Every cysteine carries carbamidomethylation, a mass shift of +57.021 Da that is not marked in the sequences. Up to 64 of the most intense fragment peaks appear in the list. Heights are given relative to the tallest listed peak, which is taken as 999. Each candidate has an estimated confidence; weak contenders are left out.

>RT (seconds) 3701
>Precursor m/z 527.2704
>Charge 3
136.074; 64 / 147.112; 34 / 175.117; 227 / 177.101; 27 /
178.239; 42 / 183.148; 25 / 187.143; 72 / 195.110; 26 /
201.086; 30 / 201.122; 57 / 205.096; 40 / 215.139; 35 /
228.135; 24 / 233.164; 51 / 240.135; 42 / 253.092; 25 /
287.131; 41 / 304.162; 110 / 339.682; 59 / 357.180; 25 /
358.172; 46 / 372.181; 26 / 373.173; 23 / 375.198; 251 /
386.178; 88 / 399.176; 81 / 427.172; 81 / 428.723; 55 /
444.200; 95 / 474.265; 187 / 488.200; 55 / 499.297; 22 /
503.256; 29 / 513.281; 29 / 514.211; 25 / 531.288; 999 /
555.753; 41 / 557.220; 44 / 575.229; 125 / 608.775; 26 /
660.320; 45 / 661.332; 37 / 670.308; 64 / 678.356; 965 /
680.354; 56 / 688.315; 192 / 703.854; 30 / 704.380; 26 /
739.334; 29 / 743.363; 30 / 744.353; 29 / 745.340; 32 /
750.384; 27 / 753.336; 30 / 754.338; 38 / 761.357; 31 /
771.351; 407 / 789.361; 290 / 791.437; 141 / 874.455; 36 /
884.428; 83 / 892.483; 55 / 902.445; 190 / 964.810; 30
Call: KEDDSLTIFGVAER [very strong]
Modifications: none | Chemical formula: C68H110N18O25 | Precursor error: +0.3 ppm | Matched intensity: 81% | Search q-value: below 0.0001 | From protein: Neurofascin (Nfasc, Q810U3) | Protein positions: 572-585 | Residues the ladder does not order: K1-D3
Peak labels: 175.117 y_1; 304.162 y_2; 375.198 y_3; 474.265 y_4; 531.288 y_5; 678.356 y_6; 339.682 y_6^2+; 791.437 y_7; 892.483 y_8; 373.173 b_3; 488.200 b_4; 575.229 b_5; 688.315 b_6; 789.361 b_7; 902.445 b_8; 287.131 y_2-NH3; 358.172 y_3-NH3; 513.281 y_5-H2O; 661.332 y_6-NH3; 240.135 b_2-H2O; 557.220 b_5-H2O; 670.308 b_6-H2O; 771.351 b_7-H2O; 386.178 b_7-H2O^2+; 884.428 b_8-H2O; 660.320 a_6; 874.455 a_8; 177.101 internal FG-CO; 187.143 internal LT-CO; 201.086 internal AE; 201.122 internal SL; 205.096 internal FG; 215.139 internal LT; 228.135 internal GVA

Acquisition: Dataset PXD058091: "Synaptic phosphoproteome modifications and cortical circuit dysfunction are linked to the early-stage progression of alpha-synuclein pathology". Source species: Mus musculus. Experimental condition: strain: C57; material: sensorimotor cortex homogenate; treatment: alpha-synuclein preformed fibrils; time: 3 months post-injection; extract: phosphopeptide enrichment (PolyMAC). Cleavage enzyme: trypsin. Note that the data were acquired on Orbitrap Fusion Lumos with HCD fragmentation.